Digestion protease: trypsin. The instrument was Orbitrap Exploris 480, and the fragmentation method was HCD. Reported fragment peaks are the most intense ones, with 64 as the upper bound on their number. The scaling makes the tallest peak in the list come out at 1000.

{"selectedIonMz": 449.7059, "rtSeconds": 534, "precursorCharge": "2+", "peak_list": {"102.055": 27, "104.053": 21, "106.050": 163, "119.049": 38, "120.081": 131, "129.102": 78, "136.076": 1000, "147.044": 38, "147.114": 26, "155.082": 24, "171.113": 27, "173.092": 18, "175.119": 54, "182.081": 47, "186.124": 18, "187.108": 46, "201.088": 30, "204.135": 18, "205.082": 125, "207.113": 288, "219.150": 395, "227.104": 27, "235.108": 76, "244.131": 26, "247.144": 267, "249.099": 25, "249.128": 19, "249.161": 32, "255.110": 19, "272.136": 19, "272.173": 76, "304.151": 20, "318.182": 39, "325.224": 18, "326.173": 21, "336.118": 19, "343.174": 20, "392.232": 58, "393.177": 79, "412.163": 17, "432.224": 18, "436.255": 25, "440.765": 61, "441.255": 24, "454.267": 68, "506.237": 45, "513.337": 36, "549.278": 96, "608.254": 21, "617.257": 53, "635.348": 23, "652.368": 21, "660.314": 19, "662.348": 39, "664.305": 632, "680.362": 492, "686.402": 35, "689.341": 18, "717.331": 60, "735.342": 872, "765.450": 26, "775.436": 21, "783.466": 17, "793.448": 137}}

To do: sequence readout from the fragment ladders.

Precursor: m/z 449.7059; charge: 2+; neutral mass: 897.397 Da.

Starting from water plus a proton (19.018), the y series reads from the C-terminus:
y1 182.081: +163.063 = Y
y(n) 393.177: +211.096 = maybe N + P; order not shown
y(n) 549.278: +156.101 = R
y(n) 664.305: +115.027 = D
y(n) 735.342: +71.037 = A
How far from the last y ion to MH+? 163.06 = Y

b series, N-terminal residue first, counted from a proton (1.007):
b2 235.108: +234.101 = maybe A + Y, or F + S, or H + P; order not shown
b4 506.237: +271.129 = maybe D + R; order not shown
b6 660.314: +154.077 = maybe G + P; order not shown
b7 717.331: +57.017 = G
Going from the last b ion to the whole peptide (MH+ minus water): 163.06 = Y

The steps fix YADR[gap 154.077]GY, where a mass stands for residues that they leave open.

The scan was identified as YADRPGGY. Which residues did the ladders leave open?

154.077 = PG (calculated 154.074)
Peptide mass: 897.398 Da (calculated).

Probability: 0.99
Peak identities: 136.076: immonium Y | 735.342: y7 | 664.305: y6 | 207.113: a2 | 549.278: y5 | 393.177: y4 | 235.108: b2 | 717.331: b7 | 182.081: y1 | 506.237: b4 | 155.082: int PG | 343.174: int ADR | 660.314: b6 | 272.136: int DR | 689.341: a7